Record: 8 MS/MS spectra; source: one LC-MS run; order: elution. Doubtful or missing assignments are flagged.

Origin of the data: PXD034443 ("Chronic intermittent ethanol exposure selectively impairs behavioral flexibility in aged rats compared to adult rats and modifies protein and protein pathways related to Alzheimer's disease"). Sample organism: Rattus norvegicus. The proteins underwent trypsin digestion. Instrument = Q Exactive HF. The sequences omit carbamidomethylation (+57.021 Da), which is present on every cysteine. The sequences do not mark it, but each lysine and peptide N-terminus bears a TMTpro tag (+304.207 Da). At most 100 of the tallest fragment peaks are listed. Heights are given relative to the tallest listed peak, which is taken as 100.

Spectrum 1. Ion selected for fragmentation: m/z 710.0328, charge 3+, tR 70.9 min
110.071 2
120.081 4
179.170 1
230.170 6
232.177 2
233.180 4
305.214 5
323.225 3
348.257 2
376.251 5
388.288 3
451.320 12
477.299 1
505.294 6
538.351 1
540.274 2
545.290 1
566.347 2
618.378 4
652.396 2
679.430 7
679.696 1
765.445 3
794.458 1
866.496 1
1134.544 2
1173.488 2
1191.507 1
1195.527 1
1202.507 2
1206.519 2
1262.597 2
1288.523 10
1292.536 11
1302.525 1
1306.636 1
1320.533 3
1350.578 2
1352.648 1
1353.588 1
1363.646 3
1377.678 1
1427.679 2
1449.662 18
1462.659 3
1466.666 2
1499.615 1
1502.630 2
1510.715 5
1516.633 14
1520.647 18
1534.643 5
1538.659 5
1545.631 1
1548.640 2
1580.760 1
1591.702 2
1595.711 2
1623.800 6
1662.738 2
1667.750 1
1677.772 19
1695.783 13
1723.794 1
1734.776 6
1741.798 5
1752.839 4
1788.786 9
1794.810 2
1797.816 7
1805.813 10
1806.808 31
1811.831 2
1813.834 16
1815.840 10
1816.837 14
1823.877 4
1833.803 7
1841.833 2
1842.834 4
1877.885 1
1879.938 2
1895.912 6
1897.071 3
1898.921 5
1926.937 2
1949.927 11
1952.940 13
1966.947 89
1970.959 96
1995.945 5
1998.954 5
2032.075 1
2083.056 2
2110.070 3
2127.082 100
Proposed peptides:
  AELFTQSCADLDK and a sodium ion in place of a proton (+21.982 Da), position not fixed by the fragments, probability 40%
  another sequence or form, probability 60%
Fragment annotation: immonium F 120.081; intact tag 305.214; a1 348.257; b1 376.251; y1 451.320; a2 477.299; b2 505.294; y2 566.347; b3 618.378; y3 679.430; b4 765.445; b5 866.496; y7 1134.544; y8 1262.597; y9 1363.646; b10 1449.662; y10 1510.715; y11 1623.800; b12 1677.772; y12 1752.839

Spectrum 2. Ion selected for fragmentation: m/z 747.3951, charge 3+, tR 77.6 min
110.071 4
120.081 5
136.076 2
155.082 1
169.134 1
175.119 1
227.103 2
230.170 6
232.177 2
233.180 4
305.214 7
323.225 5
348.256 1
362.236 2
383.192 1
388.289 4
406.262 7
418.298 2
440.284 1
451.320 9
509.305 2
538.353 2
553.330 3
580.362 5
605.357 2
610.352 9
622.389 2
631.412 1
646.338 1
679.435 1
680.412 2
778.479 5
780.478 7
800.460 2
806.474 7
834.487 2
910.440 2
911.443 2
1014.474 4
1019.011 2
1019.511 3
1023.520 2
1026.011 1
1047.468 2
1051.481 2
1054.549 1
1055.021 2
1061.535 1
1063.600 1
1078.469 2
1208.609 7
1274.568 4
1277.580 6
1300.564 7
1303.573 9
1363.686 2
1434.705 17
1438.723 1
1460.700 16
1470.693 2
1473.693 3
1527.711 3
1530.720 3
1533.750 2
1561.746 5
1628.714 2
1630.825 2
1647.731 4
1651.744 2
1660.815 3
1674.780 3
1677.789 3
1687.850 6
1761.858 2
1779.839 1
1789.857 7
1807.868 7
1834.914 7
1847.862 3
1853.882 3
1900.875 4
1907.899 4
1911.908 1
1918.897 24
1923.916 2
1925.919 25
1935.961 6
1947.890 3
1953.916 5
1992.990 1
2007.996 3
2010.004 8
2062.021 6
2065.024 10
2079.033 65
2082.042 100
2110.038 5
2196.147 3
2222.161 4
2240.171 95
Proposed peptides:
  TFGPVPEFSGDTVEK + a sodium ion in place of a proton (+21.982 Da) (site open), probability 90%
Fragment annotation: immonium F 120.081; intact tag 305.214; b1 406.262; y1 451.320; b2 553.330; y2 580.362; b3 610.352; y3 679.435; a5 778.479; y4 780.478; b5 806.474; y7 1061.535; y8 1208.609; y10 1434.705; b11 1460.700; a12 1533.750; b12 1561.746; y12 1630.825; b13 1660.815; y13 1687.850; a14 1761.858; b14 1789.857; y14 1834.914; p 2240.171

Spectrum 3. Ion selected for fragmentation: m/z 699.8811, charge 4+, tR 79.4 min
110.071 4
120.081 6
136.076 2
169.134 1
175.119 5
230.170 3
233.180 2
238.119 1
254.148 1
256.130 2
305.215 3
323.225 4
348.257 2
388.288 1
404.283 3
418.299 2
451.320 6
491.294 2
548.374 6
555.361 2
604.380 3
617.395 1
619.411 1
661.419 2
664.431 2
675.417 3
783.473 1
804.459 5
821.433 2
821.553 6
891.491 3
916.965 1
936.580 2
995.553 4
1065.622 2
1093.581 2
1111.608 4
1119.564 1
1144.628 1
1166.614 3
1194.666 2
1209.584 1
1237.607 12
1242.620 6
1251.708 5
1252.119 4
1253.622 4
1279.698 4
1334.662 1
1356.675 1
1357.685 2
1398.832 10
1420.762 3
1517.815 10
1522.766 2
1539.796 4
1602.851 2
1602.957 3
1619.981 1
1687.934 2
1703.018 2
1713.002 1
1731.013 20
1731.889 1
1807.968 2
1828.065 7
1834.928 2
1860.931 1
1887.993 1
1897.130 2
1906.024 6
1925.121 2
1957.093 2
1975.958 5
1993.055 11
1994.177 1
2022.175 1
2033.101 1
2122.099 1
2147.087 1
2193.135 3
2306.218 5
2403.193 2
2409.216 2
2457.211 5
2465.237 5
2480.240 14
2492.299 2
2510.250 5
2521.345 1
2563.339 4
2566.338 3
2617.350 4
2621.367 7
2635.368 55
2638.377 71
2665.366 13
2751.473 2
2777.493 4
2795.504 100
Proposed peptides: unassigned

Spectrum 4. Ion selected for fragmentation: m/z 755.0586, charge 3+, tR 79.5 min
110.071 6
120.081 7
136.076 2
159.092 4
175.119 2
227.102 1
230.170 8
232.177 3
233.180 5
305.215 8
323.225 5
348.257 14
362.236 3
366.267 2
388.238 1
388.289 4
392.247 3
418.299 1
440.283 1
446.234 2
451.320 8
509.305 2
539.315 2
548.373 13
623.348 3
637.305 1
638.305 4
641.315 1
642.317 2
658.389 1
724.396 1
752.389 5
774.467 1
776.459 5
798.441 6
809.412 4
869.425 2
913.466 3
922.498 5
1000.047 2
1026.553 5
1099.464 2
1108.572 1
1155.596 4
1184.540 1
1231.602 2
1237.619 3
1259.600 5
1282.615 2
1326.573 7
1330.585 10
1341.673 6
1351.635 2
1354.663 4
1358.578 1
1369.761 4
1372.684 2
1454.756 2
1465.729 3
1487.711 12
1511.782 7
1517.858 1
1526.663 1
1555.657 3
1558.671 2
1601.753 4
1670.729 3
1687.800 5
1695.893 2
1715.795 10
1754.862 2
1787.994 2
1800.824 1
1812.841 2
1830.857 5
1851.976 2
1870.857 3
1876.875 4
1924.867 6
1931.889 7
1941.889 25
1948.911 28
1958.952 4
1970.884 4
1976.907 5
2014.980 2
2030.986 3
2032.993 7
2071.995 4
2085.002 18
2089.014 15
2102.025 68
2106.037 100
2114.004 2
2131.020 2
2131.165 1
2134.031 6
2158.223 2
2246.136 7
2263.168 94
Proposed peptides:
  GFNEGLWEIDNNPK plus a sodium ion in place of a proton (+21.982 Da), site not determined, probability 90%
Fragment annotation: immonium F 120.081; immonium W 159.092; intact tag 305.215; b1 362.236; y1 451.320; b2 509.305; y2 548.373; b3 623.348; a4 724.396; b4 752.389; y4 776.459; b5 809.412; y12-NH3^2 869.425; b6 922.498; b7 1108.572; y7 1155.596; a8 1231.602; b8 1259.600; y8 1341.673; b9-H2O 1354.663; b9 1372.684; y9 1454.756; b10 1487.711; y10 1511.782; b11 1601.753; a12 1687.800; b12 1715.795; y12 1754.862; b13 1812.841; p 2263.168

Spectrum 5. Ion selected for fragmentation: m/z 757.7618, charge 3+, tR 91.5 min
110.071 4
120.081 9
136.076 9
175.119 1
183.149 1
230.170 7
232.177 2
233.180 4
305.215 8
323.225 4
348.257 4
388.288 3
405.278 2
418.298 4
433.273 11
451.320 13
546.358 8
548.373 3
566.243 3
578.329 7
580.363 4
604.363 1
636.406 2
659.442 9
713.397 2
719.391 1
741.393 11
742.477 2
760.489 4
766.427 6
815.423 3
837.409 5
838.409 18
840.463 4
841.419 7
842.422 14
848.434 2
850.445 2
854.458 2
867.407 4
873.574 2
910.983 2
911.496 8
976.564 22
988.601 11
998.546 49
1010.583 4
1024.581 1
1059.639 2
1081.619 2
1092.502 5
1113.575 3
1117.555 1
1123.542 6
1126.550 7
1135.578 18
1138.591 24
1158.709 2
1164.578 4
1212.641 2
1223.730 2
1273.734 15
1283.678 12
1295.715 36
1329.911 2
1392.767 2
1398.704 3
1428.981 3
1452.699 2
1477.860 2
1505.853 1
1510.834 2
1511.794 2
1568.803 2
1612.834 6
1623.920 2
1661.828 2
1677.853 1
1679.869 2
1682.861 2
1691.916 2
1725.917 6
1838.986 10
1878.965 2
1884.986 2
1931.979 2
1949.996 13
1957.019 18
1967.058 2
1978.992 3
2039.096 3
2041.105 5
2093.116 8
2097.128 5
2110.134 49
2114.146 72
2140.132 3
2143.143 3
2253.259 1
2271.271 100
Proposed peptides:
  QLLTLDAVDPLGEEK with a sodium ion in place of a proton (+21.982 Da); the site is not settled, probability 90%
Fragment annotation: intact tag 305.215; a1 405.278; b1 433.273; y1 451.320; b2 546.358; y2 580.363; b3 659.442; b4-H2O 742.477; b4 760.489; y4 766.427; y13-H2O^2 854.458; b5 873.574; y14-NH3^2 911.496; y6 976.564; b6 988.601; b7 1059.639; y7 1113.575; b8 1158.709; y8 1212.641; y9 1283.678; b9 1295.715; b10 1392.767; y10 1398.704; a11 1477.860; b11 1505.853; y11 1511.794; y12 1612.834; b13 1691.916; y13 1725.917; p 2271.271

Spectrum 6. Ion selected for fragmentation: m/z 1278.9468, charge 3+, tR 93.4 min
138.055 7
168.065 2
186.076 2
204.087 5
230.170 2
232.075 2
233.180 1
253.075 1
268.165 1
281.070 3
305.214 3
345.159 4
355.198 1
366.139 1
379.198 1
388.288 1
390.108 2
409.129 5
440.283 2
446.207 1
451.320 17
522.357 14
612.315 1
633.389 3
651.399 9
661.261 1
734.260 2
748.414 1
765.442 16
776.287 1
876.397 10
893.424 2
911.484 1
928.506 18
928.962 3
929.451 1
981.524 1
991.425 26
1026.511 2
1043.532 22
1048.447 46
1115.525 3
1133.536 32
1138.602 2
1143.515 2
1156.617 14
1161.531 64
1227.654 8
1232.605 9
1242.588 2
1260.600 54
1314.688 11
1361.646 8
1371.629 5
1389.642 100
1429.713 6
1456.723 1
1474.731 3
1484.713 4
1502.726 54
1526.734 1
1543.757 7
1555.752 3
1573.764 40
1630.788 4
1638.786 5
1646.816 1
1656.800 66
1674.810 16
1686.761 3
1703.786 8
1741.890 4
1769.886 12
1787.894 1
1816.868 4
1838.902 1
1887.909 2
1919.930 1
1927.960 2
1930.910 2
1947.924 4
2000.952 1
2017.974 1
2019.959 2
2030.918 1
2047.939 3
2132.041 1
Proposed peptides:
  CHQ[Ammonia-loss]YDGLVELATICALCNDSALDYNEAK, probability 65%
  HCQ[Ammonia-loss]YDGLVELATICALCNDSALDYNEAK, probability 5%
  another sequence or form, probability 30%
Fragment annotation (best match): internal CA 232.075; intact tag 305.214; internal ICA 345.159; internal CND 390.108; internal ATIC 446.207; y1 451.320; y2 522.357; y3-H2O 633.389; y3 651.399; y4-NH3 748.414; y4 765.442; b4 876.397; y5-NH3 911.484; y5 928.506; b5 991.425; y6-NH3 1026.511; y6 1043.532; b6 1048.447; a7 1133.536; y7-H2O 1138.602; b7-H2O 1143.515; y7 1156.617; b7 1161.531; y8 1227.654; a8 1232.605; b8-H2O 1242.588; b8 1260.600; y9 1314.688; a9 1361.646; b9-H2O 1371.629; b9 1389.642; y10 1429.713; a10 1474.731; b10-H2O 1484.713; b10 1502.726; y11-NH3 1526.734; y11 1543.757; b11-H2O 1555.752; b11 1573.764; a12 1646.816; b12-H2O 1656.800; b12 1674.810; y12-NH3 1686.761; y12 1703.786; b13-H2O 1769.886; b13 1787.894; y13 1816.868; y14 1887.909; a14 1919.930; b14-NH3 1930.910; b14 1947.924; b15-H2O 2000.952; y15-NH3 2030.918; y15 2047.939; b16 2132.041

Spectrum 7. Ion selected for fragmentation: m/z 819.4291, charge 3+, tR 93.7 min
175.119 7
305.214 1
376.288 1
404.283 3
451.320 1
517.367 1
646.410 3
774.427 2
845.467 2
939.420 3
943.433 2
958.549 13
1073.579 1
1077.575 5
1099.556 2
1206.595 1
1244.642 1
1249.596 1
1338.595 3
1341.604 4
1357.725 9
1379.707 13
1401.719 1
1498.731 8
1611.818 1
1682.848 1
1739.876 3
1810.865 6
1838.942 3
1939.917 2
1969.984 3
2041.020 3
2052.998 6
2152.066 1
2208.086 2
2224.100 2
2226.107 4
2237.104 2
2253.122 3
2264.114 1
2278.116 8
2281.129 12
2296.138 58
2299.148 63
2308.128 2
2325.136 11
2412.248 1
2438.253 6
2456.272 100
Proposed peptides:
  VIESTQDLGNDLAGVMALQR and a sodium ion in place of a proton (+21.982 Da), position not fixed by the fragments, probability 90%
Fragment annotation: y1 175.119; intact tag 305.214; a1 376.288; b1 404.283; b2 517.367; b3 646.410; y7 774.427; y8 845.467; y9 958.549; y10 1073.579; b7 1099.556; y12 1244.642; y13 1357.725; b11 1498.731; b12 1611.818; b13 1682.848; b14 1739.876; y17 1810.865; b15 1838.942; y18 1939.917; b16 1969.984; b17 2041.020; y19 2052.998; p 2456.272

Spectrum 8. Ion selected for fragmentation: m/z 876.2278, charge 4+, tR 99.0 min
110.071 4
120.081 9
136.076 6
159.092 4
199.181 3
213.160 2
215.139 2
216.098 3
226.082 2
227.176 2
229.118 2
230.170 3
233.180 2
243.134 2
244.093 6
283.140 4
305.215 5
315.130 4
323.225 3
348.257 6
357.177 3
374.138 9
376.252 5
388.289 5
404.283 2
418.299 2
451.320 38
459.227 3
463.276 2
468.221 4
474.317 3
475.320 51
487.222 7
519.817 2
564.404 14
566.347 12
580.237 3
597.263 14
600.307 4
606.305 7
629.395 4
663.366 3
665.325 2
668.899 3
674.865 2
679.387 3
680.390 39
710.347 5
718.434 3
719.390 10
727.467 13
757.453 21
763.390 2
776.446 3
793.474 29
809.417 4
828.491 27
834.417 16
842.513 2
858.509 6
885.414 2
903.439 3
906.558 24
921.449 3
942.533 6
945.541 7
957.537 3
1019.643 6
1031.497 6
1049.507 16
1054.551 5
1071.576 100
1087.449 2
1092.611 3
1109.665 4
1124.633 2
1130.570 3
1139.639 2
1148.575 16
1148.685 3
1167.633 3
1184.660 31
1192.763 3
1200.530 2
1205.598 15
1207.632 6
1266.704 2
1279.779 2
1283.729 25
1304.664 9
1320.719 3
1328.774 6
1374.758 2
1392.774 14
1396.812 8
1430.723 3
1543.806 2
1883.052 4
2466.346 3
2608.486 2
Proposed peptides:
  AVPGQANELVLIEWGNNPM[Oxidation]EILINDK, probability 80%
  AVPGQANELVLIEWGNNP[Oxidation]MEILINDK, probability 15%
Fragment annotation (best match): immonium W 159.092; internal LI-CO 199.181; internal LV 213.160; internal EL-CO 215.139; internal NE-CO 216.098; internal NE-H2O 226.082; internal LI 227.176; internal EL 243.134; internal NE 244.093; internal PGQ 283.140; intact tag 305.215; internal ANE 315.130; a1 348.257; internal NEL 357.177; internal PM[Oxidation]E 374.138; b1 376.252; y1 451.320; internal PGQAN 468.221; b2 475.320; internal PM[Oxidation]EI 487.222; y2 566.347; internal PGQANE 597.263; internal PM[Oxidation]EIL 600.307; b4 629.395; y3-NH3 663.366; y3 680.390; b5 757.453; y4-NH3 776.446; y4 793.474; b6 828.491; y5 906.558; b7 942.533; y6 1019.643; b8-NH3 1054.551; b8 1071.576; y7 1148.685; b9-NH3 1167.633; b9 1184.660; b10-NH3 1266.704; b10 1283.729; y9-CH4SO 1328.774; y9-H2O 1374.758; y9 1392.774; b11 1396.812